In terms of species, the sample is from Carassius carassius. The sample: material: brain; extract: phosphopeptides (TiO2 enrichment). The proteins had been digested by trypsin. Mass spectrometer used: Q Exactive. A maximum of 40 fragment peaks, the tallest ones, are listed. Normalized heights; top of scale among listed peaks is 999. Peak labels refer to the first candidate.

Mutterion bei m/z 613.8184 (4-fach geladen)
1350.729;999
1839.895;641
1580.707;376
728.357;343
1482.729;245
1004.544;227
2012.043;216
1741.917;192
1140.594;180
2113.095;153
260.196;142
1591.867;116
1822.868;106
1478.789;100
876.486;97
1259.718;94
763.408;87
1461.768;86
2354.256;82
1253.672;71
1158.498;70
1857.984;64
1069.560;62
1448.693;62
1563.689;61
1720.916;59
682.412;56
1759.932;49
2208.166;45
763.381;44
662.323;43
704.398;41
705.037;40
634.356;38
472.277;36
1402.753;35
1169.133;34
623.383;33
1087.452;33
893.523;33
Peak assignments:
mz,ion
1448.693,y12
634.356,b6
763.408,b7 +E
876.486,b8 +L
1004.544,b9 +Q
728.357,y6-H3PO4
1069.560,y9-H3PO4
1140.594,y10-H3PO4
1253.672,y11-H3PO4
1350.729,y12-H3PO4
1478.789,y13-H3PO4
1591.867,y14-H3PO4
1720.916,y15-H3PO4
1857.984,y16-H3PO4
2012.043,y18-H3PO4
2113.095,y19-H3PO4
662.323,int(PGHELQ)
Best candidate: KLTPGHELQPLALIDARPC[Carbamidomethyl]S[Phospho]R 0.99
Modified residues: carbamidomethylation on C19 and phosphorylation on S20
Molecular formula: C103H175N32O33PS
Calculated mass: 2451.2458 Da
Share of listed intensity explained: 53%